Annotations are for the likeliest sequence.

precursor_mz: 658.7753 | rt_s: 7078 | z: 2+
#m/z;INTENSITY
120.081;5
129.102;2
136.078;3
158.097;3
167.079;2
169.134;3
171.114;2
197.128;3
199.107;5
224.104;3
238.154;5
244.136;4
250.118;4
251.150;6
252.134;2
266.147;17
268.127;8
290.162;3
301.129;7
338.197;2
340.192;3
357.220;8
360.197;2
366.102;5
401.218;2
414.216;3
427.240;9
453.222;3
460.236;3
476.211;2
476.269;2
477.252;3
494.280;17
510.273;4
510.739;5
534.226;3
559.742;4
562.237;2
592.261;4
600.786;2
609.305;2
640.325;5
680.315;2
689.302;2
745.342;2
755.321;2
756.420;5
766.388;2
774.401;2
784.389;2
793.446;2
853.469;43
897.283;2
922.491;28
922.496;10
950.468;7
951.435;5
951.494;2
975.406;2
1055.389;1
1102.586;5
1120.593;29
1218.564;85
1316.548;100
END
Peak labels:
m/z 592.261: y4
m/z 755.321: y5
m/z 951.435: y7
m/z 199.107: b2
m/z 366.102: b3
m/z 562.237: b5
m/z 244.136: y2-H3PO4
m/z 357.220: y3-H3PO4
m/z 494.280: y4-H3PO4
m/z 756.420: y6-H3PO4
m/z 853.469: y7-H3PO4
m/z 427.240: y7-H3PO4++
m/z 510.739: y8-H3PO4++
m/z 268.127: b3-H3PO4
m/z 171.114: a2
m/z 534.226: a5
m/z 136.078: Imm-Y
Candidate: TPS[Phospho]PVYHLS[Phospho]R (98%)
Mods: phosphorylation on S3 and phosphorylation on S9 | Chemical formula: C52H83N15O21P2 | Theoretical neutral mass: 1315.5363 Da | Order taken from the database: T1-P2, P4-V5, H7-R10

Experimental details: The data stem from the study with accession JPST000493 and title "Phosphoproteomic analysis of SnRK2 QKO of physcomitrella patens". Recorded for this sample: organism: Physcomitrella patens. Protease used: trypsin. Run on TripleTOF 5600.